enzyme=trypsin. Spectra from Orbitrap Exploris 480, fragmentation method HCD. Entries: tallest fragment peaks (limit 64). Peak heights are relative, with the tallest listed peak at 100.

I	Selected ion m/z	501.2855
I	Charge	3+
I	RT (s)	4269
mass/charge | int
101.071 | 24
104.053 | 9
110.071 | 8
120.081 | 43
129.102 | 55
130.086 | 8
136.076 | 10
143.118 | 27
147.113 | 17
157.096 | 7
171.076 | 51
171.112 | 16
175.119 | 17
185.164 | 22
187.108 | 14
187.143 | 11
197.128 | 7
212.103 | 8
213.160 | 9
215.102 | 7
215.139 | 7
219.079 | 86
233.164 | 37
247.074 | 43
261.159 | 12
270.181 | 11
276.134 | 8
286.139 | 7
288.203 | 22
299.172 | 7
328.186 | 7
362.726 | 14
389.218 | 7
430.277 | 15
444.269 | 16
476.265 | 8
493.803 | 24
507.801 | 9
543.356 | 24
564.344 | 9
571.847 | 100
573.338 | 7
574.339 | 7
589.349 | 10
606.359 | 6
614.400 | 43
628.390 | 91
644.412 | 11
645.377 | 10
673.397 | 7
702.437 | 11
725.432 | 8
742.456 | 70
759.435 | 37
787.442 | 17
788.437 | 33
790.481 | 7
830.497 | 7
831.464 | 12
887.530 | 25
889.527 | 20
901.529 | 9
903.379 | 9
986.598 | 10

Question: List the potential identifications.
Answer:
- DMLGVVKDEVLRK	0.99

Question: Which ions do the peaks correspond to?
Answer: 104.05 (immonium M) | 129.10 (y1-H2O+) | 130.09 (y1-NH3+) | 147.11 (y1+) | 219.08 (a2+) | 247.07 (b2+) | 270.18 (internal LGV) | 444.27 (y7++) | 493.80 (y8++) | 571.85 (y10++) | 628.39 (y11++) | 644.41 (y5+) | 759.44 (y6+) | 887.53 (y7+) | 986.60 (y8+)
Likely also present: VAQLIMGLR, charge 2, m/z 500.80; its peaks: 171.11 (b2+) | 175.12 (y1+) | 288.20 (y2+) | 299.17 (b3+) | 476.27 (y4+) | 589.35 (y5+) | 702.44 (y6+) | 901.53 (y8+)